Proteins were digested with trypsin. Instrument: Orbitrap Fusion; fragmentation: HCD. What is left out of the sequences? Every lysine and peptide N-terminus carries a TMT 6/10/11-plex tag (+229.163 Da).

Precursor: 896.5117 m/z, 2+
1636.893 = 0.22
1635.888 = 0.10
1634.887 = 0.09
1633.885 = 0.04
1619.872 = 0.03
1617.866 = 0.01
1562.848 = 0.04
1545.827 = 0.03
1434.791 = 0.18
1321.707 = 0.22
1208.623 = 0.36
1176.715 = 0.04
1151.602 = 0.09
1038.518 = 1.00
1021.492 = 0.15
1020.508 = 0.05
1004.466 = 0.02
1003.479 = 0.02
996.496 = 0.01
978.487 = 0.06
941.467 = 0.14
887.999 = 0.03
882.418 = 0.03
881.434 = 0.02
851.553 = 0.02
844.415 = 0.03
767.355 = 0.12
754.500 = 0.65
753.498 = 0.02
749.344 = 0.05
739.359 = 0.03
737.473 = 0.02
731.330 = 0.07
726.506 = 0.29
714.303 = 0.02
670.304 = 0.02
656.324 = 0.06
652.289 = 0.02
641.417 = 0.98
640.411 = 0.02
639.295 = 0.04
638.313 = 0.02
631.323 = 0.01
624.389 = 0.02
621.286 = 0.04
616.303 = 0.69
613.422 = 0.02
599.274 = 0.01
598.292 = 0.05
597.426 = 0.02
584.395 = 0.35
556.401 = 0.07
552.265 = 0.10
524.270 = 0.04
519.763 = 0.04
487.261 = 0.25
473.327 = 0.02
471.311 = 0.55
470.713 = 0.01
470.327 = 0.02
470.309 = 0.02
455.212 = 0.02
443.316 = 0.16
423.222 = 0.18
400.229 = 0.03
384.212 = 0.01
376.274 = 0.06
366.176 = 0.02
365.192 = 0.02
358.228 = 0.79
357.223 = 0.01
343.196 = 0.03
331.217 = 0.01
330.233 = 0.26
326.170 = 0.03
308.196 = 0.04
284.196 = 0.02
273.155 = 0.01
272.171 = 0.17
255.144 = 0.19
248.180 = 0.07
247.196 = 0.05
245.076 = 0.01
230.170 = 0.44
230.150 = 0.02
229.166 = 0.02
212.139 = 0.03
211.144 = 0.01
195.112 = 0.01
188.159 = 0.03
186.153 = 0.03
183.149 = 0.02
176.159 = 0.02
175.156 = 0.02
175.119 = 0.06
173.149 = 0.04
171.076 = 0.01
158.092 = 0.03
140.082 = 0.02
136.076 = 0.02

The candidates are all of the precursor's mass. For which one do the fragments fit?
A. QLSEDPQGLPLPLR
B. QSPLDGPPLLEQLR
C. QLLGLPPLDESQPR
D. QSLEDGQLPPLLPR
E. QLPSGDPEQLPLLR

Candidate C: QLLGLPPLDESQPR. For the b and y ions, the match counts are 5 for A, 3 for B, 21 for C, 4 for D and 5 for E.

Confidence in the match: 0.99
Peaks accounted for: 175.119 (y1), 272.171 (y2), 400.229 (y3), 487.261 (y4), 616.303 (y5), 731.330 (y6), 844.415 (y7), 941.467 (y8), 1038.518 (y9), 519.763 (y9^2), 1151.602 (y10), 1208.623 (y11), 1321.707 (y12), 1434.791 (y13), 358.228 (b1), 471.311 (b2), 584.395 (b3), 641.417 (b4), 754.500 (b5), 851.553 (b6), 1176.715 (b9), 158.092 (y1-NH3), 255.144 (y2-NH3), 598.292 (y5-H2O), 599.274 (y5-NH3), 714.303 (y6-NH3), 1020.508 (y9-H2O), 1021.492 (y9-NH3), 624.389 (b4-NH3), 737.473 (b5-NH3), 330.233 (a1), 443.316 (a2), 556.401 (a3), 613.422 (a4), 726.506 (a5), 887.999 (prec-NH3^2), 183.149 (internal LP-CO), 195.112 (internal PP), 211.144 (internal LP), 245.076 (internal DE), 284.196 (internal LLG), 308.196 (internal LPP), 326.170 (internal PLD), 423.222 (internal PPLD), 455.212 (internal PLDE), 552.265 (internal PPLDE), 639.295 (internal PPLDES), 670.304 (internal PLDESQ), 230.170 (tag ion)